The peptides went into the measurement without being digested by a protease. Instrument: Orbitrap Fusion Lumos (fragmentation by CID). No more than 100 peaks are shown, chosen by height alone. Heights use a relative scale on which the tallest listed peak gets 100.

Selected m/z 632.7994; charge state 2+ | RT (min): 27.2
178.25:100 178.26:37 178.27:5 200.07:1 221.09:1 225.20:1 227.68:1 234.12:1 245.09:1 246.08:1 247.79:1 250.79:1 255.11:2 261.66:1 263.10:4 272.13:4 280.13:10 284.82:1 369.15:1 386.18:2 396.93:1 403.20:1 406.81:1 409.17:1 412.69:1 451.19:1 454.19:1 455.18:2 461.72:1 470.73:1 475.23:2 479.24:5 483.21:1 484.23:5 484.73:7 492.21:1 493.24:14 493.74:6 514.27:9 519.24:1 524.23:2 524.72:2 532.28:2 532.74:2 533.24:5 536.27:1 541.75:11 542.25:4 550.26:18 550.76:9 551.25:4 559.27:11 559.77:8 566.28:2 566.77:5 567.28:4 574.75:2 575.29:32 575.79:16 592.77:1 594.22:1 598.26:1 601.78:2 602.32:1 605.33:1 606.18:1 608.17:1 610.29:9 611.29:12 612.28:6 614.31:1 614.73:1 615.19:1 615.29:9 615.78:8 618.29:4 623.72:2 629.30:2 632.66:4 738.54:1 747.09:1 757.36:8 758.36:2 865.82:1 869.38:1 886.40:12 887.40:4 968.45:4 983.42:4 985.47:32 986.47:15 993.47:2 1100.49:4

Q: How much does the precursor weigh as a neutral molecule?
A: 1263.584 Da, calculated as (m/z − 1.00728) × 2.

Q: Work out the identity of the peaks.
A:
* 255.11 = b2-NH3
* 263.10 = y2-NH3
* 272.13 = b2
* 280.13 = y2
* 386.18 = b3
* 484.23 = b8-H2O++
* 484.73 = b8-NH3++
* 493.24 = b8++
* 493.74 = b8++ 13C
* 514.27 = b4
* 541.75 = b9-NH3++
* 542.25 = b9-NH3++ 13C
* 550.26 = b9++
* 550.76 = b9++ 13C
* 566.28 = y9-H2O++
* 566.77 = y9-NH3++
* 567.28 = y9-NH3++ 13C
* 575.29 = y9++
* 575.79 = y9++ 13C
* 611.29 = b5-H2O
* 612.28 = b5-NH3
* 618.29 = y5-H2O
* 629.30 = b5
* 757.36 = b6
* 869.38 = b7-NH3
* 886.40 = b7
* 887.40 = b7 13C
* 968.45 = b8-NH3
* 985.47 = b8
* 986.47 = b8 13C
* 993.47 = y8

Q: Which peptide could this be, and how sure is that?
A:
1. DRNKDQEVNF [firm, 99%]